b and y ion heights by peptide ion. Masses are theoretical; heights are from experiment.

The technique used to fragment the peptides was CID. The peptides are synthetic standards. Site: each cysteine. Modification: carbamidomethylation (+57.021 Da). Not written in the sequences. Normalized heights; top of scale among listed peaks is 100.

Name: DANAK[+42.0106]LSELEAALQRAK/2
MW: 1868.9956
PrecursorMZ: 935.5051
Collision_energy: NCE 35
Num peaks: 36
301.114 3 b3
372.151 9 b4
374.251 7 y3
502.310 15 y4
542.257 14 b5
564.822 1 y10++
608.338 1 y11++
615.394 29 y5
655.341 14 b6
664.880 5 y12++
684.854 2 b13++
686.431 25 y6
742.373 5 b7
748.883 5 b14++
749.933 16 y13++
757.468 45 y7
785.452 21 y14++
826.934 3 b15++
842.473 18 y15++
862.452 5 b16++
871.416 13 b8
877.992 76 y16++
886.510 36 y8
984.500 9 b9
999.595 36 y9
1113.542 9 b10
1128.637 24 y10
1184.579 8 b11
1215.669 100 y11
1255.616 9 b12
1328.753 59 y12
1368.701 5 b13
1498.859 13 y13
1569.896 2 y14
1652.860 4 b15
1723.897 5 b16

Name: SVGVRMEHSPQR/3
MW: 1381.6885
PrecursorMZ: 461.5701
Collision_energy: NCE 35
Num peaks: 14
187.108 5 b2
244.129 1 b3
303.178 2 y2
312.664 2 y5++
400.230 11 y3
448.724 11 b8++
487.262 9 y4
492.240 9 b9++
520.756 2 y8++
570.291 2 y9++
598.801 100 y10++
624.321 2 y5
648.336 1 y11++
759.382 2 b7

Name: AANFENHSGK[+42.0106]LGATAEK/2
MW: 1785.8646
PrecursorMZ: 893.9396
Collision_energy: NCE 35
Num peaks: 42
257.124 2 b3
276.155 4 y2
347.193 15 y3
404.193 5 b4
430.248 4 y8++
436.188 1 b8++
448.240 32 y4
519.277 14 y5
533.235 5 b5
549.752 3 b10++
570.804 3 y11++
576.299 70 y6
606.294 3 b11++
627.826 12 y12++
634.805 4 b12++
647.278 7 b6
670.323 6 b13++
689.383 61 y7
692.347 6 y13++
720.847 7 b14++
756.365 23 b15++
765.881 42 y14++
784.337 47 b7
820.887 10 b16++
822.902 48 y15++
858.421 14 y16++
859.488 18 y8
871.369 49 b8
916.510 60 y9
928.391 13 b9
1003.542 100 y10
1098.496 55 b10
1140.601 63 y11
1211.580 82 b11
1254.644 64 y12
1268.602 19 b12
1339.639 41 b13
1383.686 23 y13
1440.687 15 b14
1511.724 15 b15
1530.755 4 y14
1640.766 19 b16

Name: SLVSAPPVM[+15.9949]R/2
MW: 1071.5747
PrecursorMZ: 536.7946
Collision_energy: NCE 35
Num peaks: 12
201.123 5 b2
300.192 7 b3
308.168 2 y5++
387.224 4 b4
436.737 19 y8++
458.261 37 b5
518.276 5 y4
615.328 100 y5
686.365 7 y6
773.397 23 y7
872.466 4 y8
898.470 2 b9

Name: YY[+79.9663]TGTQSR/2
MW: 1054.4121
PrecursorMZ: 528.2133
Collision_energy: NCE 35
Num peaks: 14
175.119 3 y1
262.151 9 y2
390.210 9 y3
407.100 66 b2
446.682 3 y7++
491.257 8 y4
508.148 16 b3
548.279 22 y5
565.169 2 b4
649.326 100 y6
666.217 2 b5
794.276 6 b6
881.308 2 b7
892.356 8 y7

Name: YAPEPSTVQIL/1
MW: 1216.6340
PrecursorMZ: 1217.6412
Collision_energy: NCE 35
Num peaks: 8
645.288 2 b6
746.336 4 b7
757.445 39 y7
845.404 23 b8
973.463 16 b9
983.541 100 y9
1054.578 3 y10
1086.547 59 b10

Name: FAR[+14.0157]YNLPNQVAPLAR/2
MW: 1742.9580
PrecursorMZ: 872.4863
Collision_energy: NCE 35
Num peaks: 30
359.240 2 y3
389.230 5 b3
438.740 2 b7++
456.293 18 y4
495.761 4 b8++
527.330 15 y5
539.822 1 y10++
552.293 4 b4
559.791 5 b9++
609.325 3 b10++
626.398 5 y6
644.844 3 b11++
666.336 8 b5
678.375 2 y12++
693.370 2 b12++
749.912 2 b13++
763.434 10 y13++
779.420 16 b6
785.430 2 b14++
798.952 4 y14++
965.553 100 y9
990.516 6 b8
1078.637 24 y10
1118.574 6 b9
1192.680 27 y11
1217.643 18 b10
1288.680 46 b11
1355.743 36 y12
1498.817 3 b13
1569.854 20 b14

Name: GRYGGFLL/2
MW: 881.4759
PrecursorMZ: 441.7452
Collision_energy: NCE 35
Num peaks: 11
132.102 13 y1
214.130 2 b2
245.186 13 y2
246.122 2 b5++
319.656 2 b6++
376.198 100 b7++
392.254 2 y3
491.236 2 b5
638.305 22 b6
669.361 3 y6
751.389 96 b7

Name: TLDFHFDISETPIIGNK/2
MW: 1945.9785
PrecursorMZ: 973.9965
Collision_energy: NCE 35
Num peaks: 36
318.177 17 y3
330.166 4 b3
431.261 26 y4
477.234 2 b4
495.240 4 b8++
614.293 32 b5
641.398 71 y6
653.801 2 b11++
702.328 2 b12++
735.883 48 y13++
742.446 37 y7
758.870 3 b13++
761.362 45 b6
809.417 91 y14++
815.412 2 b14++
843.922 2 b15++
866.931 47 y15++
871.488 19 y8
876.389 53 b7
900.944 5 b16++
923.473 4 y16++
958.520 100 y9
989.473 61 b8
1071.604 40 y10
1076.505 13 b9
1186.631 88 y11
1205.547 28 b10
1306.595 43 b11
1333.700 86 y12
1470.759 20 y13
1516.732 27 b13
1617.827 1 y14
1629.816 41 b14
1686.837 5 b15
1732.854 2 y15
1800.880 4 b16

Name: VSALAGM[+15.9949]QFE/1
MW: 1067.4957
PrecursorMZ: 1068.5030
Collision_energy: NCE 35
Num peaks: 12
423.187 5 y3
442.266 4 b5
499.287 3 b6
570.223 9 y4
627.244 18 y5
646.323 20 b7
698.281 43 y6
774.381 49 b8
811.365 43 y7
882.403 39 y8
921.450 100 b9
969.435 10 y9

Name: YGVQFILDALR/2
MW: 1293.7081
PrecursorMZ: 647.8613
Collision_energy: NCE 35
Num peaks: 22
221.092 10 b2
288.203 11 y2
294.179 3 y5++
320.160 17 b3
359.240 18 y3
448.219 26 b4
474.267 46 y4
488.285 13 y8++
537.819 24 y9++
566.330 2 y10++
587.351 83 y5
595.287 26 b5
700.435 62 y6
708.372 31 b6
821.456 21 b7
847.504 100 y7
936.483 10 b8
975.562 34 y8
1007.520 8 b9
1074.631 5 y9
1120.604 8 b10
1131.652 3 y10

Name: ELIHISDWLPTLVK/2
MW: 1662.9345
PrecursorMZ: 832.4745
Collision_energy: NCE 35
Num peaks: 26
246.181 1 y2
359.265 2 y3
460.313 2 y4
493.277 23 b4
557.366 44 y5
606.361 36 b5
653.346 3 b11++
654.869 44 y11++
670.450 11 y6
693.393 6 b6
709.888 3 b12++
711.411 22 y12++
759.422 2 b13++
767.953 6 y13++
808.420 18 b7
856.529 33 y7
971.556 14 y8
994.499 10 b8
1058.588 100 y9
1107.583 36 b9
1171.672 41 y10
1305.684 2 b11
1308.731 12 y11
1418.768 3 b12
1421.815 1 y12
1517.836 3 b13

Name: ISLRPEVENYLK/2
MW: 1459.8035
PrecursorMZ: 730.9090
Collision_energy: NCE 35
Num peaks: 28
260.197 15 y2
314.207 4 b3
383.211 1 y6++
398.240 3 b7++
423.260 12 y3
462.761 6 b8++
470.309 24 b4
496.258 6 y8++
519.783 44 b9++
537.303 33 y4
567.361 3 b5
574.309 6 y9++
601.314 50 b10++
630.851 7 y10++
657.856 12 b11++
666.346 19 y5
674.367 12 y11++
696.404 29 b6
765.414 17 y6
795.472 20 b7
894.457 1 y7
924.515 68 b8
991.509 45 y8
1038.558 77 b9
1147.611 3 y9
1201.621 99 b10
1260.695 4 y10
1314.705 100 b11